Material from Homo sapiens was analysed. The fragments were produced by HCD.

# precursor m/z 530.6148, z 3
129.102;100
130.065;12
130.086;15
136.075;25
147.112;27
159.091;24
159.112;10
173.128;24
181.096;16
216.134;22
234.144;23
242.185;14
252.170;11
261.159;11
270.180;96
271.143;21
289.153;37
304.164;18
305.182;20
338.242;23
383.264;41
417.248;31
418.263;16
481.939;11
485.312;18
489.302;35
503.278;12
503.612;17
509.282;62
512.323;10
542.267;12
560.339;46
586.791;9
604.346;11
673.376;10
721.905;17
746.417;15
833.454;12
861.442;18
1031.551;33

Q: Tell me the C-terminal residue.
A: K, that is, lysine.

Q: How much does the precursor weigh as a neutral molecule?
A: A neutral mass of 1588.823 Da follows from (m/z − 1.00728) × 3.

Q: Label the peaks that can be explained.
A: y1 +K = 147.112, y2 +S = 234.144, y3 +A = 305.182, y4 +I = 418.263, y5 +A = 489.302, y6 +A = 560.339, y7 +W = 746.417, y8 +S = 833.454, y10 +PT = 1031.551, y13++ +VSK = 673.376, y14++ +P = 721.905, b11++ = 586.791, y1-H2O = 129.102, y1-NH3 = 130.086, y2-H2O = 216.134, b2-CH4SO = 181.096, b5-NH3 = 542.267, b5-H2O++ = 271.143, parent-CH4SO+++ = 509.282, imm W = 159.091

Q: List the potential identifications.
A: M(ox)PVSKPTSWAAIASK
Probability: 99%

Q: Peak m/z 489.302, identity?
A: The peak at m/z 489.302 comes from y5, that is, the last 5 residues (AIASK), charge 1+.